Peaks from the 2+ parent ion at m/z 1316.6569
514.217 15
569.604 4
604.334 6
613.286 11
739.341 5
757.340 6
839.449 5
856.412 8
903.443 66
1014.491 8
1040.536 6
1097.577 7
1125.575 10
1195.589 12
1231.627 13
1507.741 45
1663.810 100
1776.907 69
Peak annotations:
604.334	y6
903.443	y9 +PSD
1231.627	y12 +SLQ
1507.741	y14 +FE
1663.810	y16 +GV
1776.907	y17 +I
757.340	b7
856.412	b8 +V
1125.575	b11 +IGV
1014.491	y10-NH3
514.217	internal PETGE
613.286	internal PETGEV
Best hit: SK[Formyl]PETGEVIGVFESLQPSDTDLGAK (prob. 0.35)
Neutral mass: 2631.299 Da

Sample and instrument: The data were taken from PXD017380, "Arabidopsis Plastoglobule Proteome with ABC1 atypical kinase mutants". Derived from Arabidopsis thaliana. The enzyme used for digestion was trypsin. Data acquired on Q Exactive.